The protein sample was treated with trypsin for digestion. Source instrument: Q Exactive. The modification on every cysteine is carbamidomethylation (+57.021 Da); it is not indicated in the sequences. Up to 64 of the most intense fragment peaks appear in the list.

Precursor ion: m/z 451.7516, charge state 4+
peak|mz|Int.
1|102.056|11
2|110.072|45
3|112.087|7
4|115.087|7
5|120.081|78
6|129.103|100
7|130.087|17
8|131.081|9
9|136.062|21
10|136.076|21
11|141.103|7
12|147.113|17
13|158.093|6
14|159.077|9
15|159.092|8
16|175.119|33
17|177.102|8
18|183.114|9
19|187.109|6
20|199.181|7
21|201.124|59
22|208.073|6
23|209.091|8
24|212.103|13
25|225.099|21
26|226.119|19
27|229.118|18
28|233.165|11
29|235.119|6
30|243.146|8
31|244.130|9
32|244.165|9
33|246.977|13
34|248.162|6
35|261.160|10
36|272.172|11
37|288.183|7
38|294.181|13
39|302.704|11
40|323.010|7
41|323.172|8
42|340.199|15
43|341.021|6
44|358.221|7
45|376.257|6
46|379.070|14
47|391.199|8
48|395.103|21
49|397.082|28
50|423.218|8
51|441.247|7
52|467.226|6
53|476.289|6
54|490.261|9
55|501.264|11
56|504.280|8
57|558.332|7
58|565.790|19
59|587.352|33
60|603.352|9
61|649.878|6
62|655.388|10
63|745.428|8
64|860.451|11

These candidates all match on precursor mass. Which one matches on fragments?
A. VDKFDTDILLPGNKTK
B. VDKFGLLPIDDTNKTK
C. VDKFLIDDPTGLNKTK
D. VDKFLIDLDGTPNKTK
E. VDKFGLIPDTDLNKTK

D
b and y ions matched in the spectrum: 5 for A, 4 for B, 5 for C, 9 for D and 4 for E.

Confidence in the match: confident
Matched peaks:
147.113,y1
248.162,y2
376.257,y3
587.352,y5
294.181,y5(2+)
745.428,y7
860.451,y8
490.261,b4
603.352,b5
129.103,y1-H2O
130.087,y1-NH3
187.109,a2
340.199,internal-PNK
391.199,internal-DKF
441.247,internal-TPNK
504.280,internal-DKFL
120.081,imm. F